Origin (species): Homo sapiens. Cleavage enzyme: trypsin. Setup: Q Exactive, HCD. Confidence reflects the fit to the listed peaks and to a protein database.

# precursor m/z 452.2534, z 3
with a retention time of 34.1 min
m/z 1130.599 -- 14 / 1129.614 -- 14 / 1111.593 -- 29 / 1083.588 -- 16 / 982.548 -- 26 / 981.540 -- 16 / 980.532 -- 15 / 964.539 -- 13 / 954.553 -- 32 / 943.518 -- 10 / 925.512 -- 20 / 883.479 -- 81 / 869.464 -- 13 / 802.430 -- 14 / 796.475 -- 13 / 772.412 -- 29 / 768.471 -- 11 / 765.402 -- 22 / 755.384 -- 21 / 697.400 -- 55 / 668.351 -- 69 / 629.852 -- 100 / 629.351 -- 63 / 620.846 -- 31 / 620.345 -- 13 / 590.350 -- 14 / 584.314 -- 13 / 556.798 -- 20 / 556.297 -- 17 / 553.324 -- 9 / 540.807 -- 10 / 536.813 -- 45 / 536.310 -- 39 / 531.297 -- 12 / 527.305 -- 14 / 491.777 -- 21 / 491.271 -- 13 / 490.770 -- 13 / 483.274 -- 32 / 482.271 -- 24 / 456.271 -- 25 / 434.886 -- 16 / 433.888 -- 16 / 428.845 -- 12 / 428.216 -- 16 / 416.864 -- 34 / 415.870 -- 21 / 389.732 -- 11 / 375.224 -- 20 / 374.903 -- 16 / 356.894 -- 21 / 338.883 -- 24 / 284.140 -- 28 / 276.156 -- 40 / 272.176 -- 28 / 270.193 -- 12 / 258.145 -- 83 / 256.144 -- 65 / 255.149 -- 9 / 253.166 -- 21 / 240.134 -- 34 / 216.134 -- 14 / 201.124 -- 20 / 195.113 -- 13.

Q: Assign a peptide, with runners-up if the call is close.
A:
#1 PWIRPDSKVEK - 0.99

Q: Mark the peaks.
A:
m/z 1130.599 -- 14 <?> / 1129.614 -- 14 <?> / 1111.593 -- 29 <?> / 1083.588 -- 16 <?> / 982.548 -- 26 <?> / 981.540 -- 16 <b8 M+1> / 980.532 -- 15 <b8> / 964.539 -- 13 <?> / 954.553 -- 32 <?> / 943.518 -- 10 <?> / 925.512 -- 20 <?> / 883.479 -- 81 <?> / 869.464 -- 13 <?> / 802.430 -- 14 <y7> / 796.475 -- 13 <?> / 772.412 -- 29 <?> / 768.471 -- 11 <?> / 765.402 -- 22 <b6> / 755.384 -- 21 <?> / 697.400 -- 55 <?> / 668.351 -- 69 <?> / 629.852 -- 100 <?> / 629.351 -- 63 <y10 2+> / 620.846 -- 31 <?> / 620.345 -- 13 <y10-H2O 2+> / 590.350 -- 14 <y5> / 584.314 -- 13 <?> / 556.798 -- 20 <?> / 556.297 -- 17 <?> / 553.324 -- 9 <b4> / 540.807 -- 10 <?> / 536.813 -- 45 <y9 2+ M+1> / 536.310 -- 39 <y9 2+> / 531.297 -- 12 <b9-H2O 2+> / 527.305 -- 14 <y9-H2O 2+> / 491.777 -- 21 <?> / 491.271 -- 13 <b8 2+ M+1> / 490.770 -- 13 <b8 2+> / 483.274 -- 32 <?> / 482.271 -- 24 <int(IRPD)> / 456.271 -- 25 <int(WIR)> / 434.886 -- 16 <?> / 433.888 -- 16 <?> / 428.845 -- 12 <?> / 428.216 -- 16 <int(PDSK)> / 416.864 -- 34 <?> / 415.870 -- 21 <?> / 389.732 -- 11 <?> / 375.224 -- 20 <y3> / 374.903 -- 16 <?> / 356.894 -- 21 <?> / 338.883 -- 24 <?> / 284.140 -- 28 <b2> / 276.156 -- 40 <y2> / 272.176 -- 28 <?> / 270.193 -- 12 <?> / 258.145 -- 83 <y2-H2O> / 256.144 -- 65 <a2> / 255.149 -- 9 <?> / 253.166 -- 21 <?> / 240.134 -- 34 <?> / 216.134 -- 14 <?> / 201.124 -- 20 <?> / 195.113 -- 13 <?>.

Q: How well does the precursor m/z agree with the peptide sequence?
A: Using the theoretical m/z of 452.2541, one obtains an error of -1.6 ppm.

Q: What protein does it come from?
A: Protein arginine N-methyltransferase 5 (PRMT5, O14744), residues 88 to 98.

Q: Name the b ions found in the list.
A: b2, b4, b6 and b8.